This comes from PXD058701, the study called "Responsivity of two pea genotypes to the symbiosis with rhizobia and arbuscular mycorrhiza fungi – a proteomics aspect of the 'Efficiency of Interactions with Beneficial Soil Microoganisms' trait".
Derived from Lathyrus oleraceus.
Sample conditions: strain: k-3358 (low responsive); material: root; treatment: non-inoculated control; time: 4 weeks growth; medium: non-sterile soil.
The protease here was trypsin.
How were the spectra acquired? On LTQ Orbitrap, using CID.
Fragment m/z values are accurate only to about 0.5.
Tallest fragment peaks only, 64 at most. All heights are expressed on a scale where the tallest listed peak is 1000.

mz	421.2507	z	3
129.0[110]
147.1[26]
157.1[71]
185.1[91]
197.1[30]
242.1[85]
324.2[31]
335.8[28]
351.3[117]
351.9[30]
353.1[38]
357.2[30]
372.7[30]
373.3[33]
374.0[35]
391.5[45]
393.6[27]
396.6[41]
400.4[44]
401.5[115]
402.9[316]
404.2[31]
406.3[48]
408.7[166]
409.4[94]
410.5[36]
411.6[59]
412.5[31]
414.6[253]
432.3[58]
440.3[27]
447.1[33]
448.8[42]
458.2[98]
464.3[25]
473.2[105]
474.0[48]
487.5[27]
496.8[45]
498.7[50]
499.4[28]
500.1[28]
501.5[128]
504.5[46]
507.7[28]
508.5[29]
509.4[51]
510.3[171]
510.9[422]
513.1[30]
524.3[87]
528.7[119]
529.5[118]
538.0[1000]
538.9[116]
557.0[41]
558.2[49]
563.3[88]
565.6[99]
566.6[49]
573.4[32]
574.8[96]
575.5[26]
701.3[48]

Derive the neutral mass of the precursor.
In daltons, 1260.730, from (m/z − 1.00728) × 3.

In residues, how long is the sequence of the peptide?
Number of residues: 11.

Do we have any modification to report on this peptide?
No modification to report.

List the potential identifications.
LKSELKSSIEK (confidence 98%)

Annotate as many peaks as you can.
129.0 y1-H2O+; 147.1 y1+; 242.1 b2+; 402.9 y7++; 440.3 b4-H2O+; 510.9 y9++; 563.3 y5+; 574.8 y10++

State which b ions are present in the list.
b2.

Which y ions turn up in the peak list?
y1, y5, y7, y9 and y10.